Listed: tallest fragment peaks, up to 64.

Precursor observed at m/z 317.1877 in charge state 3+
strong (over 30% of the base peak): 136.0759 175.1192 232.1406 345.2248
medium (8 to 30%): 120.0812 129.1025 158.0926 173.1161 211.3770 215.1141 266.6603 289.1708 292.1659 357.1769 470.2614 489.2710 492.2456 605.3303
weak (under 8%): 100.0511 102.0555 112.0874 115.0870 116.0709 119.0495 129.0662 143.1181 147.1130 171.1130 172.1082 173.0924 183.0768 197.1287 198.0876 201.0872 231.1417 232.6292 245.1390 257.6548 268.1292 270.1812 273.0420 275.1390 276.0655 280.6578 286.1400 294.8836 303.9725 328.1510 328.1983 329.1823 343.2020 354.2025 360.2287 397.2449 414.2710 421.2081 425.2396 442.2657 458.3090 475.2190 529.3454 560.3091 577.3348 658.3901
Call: YKEALLGR
Confidence: confident, 98%
Competing matches: -
Elemental formula: C43H72N12O12 | Calculated monoisotopic mass: 948.5393 Da | Mass error: +2.1 ppm | Bonds covered: 6 of 7 | Protein match: Rho GDP-dissociation inhibitor 1 (Arhgdia, Q99PT1) | Protein's organism: Mus musculus | Precursor neutral mass: 948.541 Da
Ion assignments: {"102.0555": "imm E", "112.0874": "imm R-NH3", "136.0759": "imm Y", "143.1181": "internal-LG-CO", "158.0926": "y1-NH3", "171.1130": "internal-LG", "173.0924": "internal-EA-CO", "173.1161": "y3(2+)", "175.1192": "y1", "183.0768": "internal-EA-H2O", "201.0872": "internal-EA", "215.1141": "y2-NH3", "232.1406": "y2", "275.1390": "b2-NH3", "292.1659": "b2", "328.1983": "y3-NH3", "329.1823": "internal-KEA", "345.2248": "y3", "421.2081": "b3", "442.2657": "internal-KEAL", "458.3090": "y4", "475.2190": "b4-NH3", "492.2456": "b4", "529.3454": "y5", "577.3348": "a5", "605.3303": "b5", "658.3901": "y6"}

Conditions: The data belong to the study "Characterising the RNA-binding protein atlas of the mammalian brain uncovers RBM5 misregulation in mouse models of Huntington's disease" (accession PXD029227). Origin (species): Mus musculus. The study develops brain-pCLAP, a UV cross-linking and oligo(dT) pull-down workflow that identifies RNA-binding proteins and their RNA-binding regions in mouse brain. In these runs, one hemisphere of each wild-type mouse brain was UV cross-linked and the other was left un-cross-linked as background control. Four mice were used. Recorded for this sample: material: brain hemisphere dissociated cells; genotype: wild type (R6/2 littermate); treatment: UV cross-linked (254 nm); extract: oligo(dT) pull-down of RNA-bound peptides; method: Q Exactive HF, C18 nanoLC, DDA. The proteins were cleaved with trypsin. The fragments were produced by HCD.